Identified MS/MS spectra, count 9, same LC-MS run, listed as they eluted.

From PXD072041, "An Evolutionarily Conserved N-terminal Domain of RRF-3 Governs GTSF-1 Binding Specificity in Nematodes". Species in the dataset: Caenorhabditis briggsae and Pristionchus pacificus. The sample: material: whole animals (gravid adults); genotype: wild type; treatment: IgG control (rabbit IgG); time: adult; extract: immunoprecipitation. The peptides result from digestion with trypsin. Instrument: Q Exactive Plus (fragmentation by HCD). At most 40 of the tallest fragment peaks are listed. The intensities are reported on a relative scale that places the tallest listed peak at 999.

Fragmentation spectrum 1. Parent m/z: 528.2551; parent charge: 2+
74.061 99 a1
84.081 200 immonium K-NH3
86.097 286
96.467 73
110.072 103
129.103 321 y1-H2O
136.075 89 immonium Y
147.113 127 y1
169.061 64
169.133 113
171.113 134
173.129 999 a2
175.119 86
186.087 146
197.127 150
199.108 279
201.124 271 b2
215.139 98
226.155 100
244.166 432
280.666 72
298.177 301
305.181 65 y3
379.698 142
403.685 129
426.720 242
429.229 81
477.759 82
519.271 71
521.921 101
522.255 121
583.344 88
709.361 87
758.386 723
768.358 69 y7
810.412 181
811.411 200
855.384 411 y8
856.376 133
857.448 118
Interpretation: TVSNADYTGK - 90%

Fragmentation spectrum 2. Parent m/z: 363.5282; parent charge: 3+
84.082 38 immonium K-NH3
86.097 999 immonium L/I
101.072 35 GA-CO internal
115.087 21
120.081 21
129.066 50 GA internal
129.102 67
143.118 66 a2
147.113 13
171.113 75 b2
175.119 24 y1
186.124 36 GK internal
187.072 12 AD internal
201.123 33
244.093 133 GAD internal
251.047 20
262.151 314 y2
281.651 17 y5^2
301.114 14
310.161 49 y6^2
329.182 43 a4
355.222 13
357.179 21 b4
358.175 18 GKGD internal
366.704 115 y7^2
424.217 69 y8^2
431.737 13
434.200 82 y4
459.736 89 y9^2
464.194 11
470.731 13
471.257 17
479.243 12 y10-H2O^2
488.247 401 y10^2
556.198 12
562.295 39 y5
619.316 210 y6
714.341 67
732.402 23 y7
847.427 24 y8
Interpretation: LGADIGKGDSR - 99%

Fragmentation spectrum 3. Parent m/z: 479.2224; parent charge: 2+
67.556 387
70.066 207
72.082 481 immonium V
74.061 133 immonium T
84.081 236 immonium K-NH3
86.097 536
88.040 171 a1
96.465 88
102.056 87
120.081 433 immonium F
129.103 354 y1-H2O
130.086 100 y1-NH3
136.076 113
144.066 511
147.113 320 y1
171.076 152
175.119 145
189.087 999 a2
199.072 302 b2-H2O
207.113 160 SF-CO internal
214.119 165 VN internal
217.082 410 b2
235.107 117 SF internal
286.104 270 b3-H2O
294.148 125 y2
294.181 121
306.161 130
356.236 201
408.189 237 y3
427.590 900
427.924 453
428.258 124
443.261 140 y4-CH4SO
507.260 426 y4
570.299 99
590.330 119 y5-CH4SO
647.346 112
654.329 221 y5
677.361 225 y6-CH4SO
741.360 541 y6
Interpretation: DTSFVNM(ox)K - 99%

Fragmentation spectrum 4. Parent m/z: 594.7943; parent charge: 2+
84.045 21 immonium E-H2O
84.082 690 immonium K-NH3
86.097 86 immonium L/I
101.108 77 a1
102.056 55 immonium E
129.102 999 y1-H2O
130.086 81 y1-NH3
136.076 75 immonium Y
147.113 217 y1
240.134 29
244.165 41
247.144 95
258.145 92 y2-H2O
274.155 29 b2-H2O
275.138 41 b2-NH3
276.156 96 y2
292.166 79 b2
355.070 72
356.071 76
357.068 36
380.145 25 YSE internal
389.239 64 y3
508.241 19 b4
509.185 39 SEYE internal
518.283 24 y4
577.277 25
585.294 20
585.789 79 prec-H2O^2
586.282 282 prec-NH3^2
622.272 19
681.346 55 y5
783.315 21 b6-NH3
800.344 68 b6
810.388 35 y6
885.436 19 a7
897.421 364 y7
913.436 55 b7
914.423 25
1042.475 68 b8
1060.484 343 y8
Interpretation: KYSEYEIEK - 99%

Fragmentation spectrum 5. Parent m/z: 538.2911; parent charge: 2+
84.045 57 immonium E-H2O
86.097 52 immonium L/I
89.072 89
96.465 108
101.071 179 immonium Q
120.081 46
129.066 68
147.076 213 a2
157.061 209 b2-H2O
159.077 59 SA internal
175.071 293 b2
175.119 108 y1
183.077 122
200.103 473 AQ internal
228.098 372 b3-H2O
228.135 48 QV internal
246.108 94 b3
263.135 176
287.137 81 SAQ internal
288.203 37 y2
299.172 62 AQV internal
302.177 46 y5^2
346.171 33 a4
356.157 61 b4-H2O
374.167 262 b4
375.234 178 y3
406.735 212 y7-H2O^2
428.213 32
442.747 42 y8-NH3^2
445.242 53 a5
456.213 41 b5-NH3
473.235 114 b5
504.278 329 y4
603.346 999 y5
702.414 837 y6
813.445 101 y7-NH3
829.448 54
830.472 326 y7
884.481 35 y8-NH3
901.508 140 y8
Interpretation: SSAQVVESLR - 99%

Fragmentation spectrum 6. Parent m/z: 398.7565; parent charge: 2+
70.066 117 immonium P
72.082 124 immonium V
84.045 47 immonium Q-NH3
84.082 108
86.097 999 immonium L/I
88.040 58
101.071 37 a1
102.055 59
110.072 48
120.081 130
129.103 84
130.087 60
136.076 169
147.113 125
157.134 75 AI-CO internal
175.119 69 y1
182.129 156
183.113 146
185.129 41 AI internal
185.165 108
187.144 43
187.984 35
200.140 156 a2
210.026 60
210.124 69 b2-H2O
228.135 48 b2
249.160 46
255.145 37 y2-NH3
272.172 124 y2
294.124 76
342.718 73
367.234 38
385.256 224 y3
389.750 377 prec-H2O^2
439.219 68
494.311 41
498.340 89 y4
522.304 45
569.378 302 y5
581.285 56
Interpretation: QVAILPR - 98%

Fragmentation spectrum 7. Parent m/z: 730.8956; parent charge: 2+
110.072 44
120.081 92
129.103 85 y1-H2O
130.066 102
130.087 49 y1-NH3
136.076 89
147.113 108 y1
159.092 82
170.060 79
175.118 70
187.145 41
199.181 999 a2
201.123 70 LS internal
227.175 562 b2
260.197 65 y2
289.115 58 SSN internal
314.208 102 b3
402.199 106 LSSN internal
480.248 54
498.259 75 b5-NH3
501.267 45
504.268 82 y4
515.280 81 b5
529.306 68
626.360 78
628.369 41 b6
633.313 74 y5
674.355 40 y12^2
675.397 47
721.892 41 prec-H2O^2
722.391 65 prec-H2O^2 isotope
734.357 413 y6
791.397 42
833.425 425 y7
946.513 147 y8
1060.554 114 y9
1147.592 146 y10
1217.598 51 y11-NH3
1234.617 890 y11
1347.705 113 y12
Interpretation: ILSSNLVTEDELK - 99%

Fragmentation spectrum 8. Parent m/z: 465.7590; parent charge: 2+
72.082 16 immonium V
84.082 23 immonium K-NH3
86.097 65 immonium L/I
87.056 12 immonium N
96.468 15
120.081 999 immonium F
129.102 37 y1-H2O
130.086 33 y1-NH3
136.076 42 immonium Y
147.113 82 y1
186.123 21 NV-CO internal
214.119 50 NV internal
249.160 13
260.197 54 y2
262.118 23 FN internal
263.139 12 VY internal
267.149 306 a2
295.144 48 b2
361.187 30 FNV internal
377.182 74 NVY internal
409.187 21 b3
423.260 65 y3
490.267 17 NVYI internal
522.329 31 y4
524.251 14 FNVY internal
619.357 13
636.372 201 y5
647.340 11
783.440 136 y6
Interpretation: FFNVYIK - 99%

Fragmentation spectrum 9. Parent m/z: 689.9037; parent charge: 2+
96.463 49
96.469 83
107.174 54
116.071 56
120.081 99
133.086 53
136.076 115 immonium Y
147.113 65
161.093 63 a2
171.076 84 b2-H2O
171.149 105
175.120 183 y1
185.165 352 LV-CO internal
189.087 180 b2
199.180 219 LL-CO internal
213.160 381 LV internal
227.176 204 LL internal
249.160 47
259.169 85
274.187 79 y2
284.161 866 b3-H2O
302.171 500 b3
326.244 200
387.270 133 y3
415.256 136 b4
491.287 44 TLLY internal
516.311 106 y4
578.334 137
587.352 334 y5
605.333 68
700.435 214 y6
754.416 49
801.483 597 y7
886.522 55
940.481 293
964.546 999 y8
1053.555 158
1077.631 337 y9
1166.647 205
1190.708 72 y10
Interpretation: STLLYTLAELVR - 99%